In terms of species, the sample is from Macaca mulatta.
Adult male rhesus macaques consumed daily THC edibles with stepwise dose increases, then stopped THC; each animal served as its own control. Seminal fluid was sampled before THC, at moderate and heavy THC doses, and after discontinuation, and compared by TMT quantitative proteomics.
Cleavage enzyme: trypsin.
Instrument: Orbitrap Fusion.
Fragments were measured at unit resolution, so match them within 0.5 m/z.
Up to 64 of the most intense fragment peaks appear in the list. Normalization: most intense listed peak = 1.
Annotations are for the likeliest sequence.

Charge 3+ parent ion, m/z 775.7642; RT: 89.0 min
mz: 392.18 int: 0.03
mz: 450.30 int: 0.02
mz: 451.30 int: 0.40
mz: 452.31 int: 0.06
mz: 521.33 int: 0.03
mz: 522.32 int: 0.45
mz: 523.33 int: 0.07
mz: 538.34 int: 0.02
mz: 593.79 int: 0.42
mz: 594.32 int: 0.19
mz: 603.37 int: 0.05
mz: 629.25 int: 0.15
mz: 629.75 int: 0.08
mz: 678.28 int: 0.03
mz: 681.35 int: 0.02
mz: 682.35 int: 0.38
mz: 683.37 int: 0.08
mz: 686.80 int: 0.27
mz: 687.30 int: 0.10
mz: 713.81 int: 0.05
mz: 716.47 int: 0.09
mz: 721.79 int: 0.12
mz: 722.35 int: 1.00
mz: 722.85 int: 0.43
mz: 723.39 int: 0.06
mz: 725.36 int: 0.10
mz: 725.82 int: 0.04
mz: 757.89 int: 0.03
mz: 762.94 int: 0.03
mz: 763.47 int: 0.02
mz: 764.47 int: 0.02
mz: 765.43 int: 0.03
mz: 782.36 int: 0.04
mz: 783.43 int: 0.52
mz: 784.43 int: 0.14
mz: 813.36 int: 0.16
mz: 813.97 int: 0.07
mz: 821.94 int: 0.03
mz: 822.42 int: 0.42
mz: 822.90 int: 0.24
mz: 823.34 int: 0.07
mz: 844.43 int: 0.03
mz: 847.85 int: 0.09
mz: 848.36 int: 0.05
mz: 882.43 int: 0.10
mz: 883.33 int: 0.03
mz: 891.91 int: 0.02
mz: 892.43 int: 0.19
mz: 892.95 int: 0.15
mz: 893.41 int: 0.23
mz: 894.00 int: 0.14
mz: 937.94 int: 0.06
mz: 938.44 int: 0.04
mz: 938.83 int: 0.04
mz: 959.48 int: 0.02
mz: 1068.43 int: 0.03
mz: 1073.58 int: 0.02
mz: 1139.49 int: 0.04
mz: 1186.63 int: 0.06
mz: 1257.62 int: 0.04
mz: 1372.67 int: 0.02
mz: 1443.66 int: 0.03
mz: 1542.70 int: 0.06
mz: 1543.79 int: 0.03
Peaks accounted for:
  451.30 y1 +K[TMTpro]
  522.32 y2 +A
  682.35 y3 +C[Carbamidomethyl]
  783.43 y4 +T
  392.18 y4^2
  882.43 y5 +V
  1068.43 y7 +DA
  1139.49 y8 +A
  603.37 b3 +[TMTpro]-NAL
  716.47 b4 +L
  844.43 b5 +Q
  959.48 b6 +D
  1073.58 b7 +N
  1186.63 b8 +I
  593.79 b8^2
  1257.62 b9 +A
  629.25 b9^2
  1372.67 b10 +D
  686.80 b10^2
  1443.66 b11 +A
  722.35 b11^2
  1542.70 b12 +V
  822.42 b13^2 +T
  937.94 b15^2 +C[Carbamidomethyl]A
  765.43 y4-H2O
  762.94 b12-H2O^2
  813.36 b13-H2O^2
  893.41 b14-H2O^2
  452.31 y1 iso1
  523.33 y2 iso1
  683.37 y3 iso1
  784.43 y4 iso1
  883.33 y5 iso1
  1543.79 b12 iso1
Proposed peptides:
- [TMTpro]-NALLQDNIADAVTC[Carbamidomethyl]AK[TMTpro], 99%
Modifications: a TMTpro tag on the N-terminus, carbamidomethylation on C14 and a TMTpro tag on K16
Chemical formula: C87[13C]14H171N23[15N]4O32S
Intensity explained: 69%
Bond coverage: 13 of 15
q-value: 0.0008
Species: Macaca mulatta
Cleavage: one end was not made by the enzyme
Order not shown by the fragments: N1-L3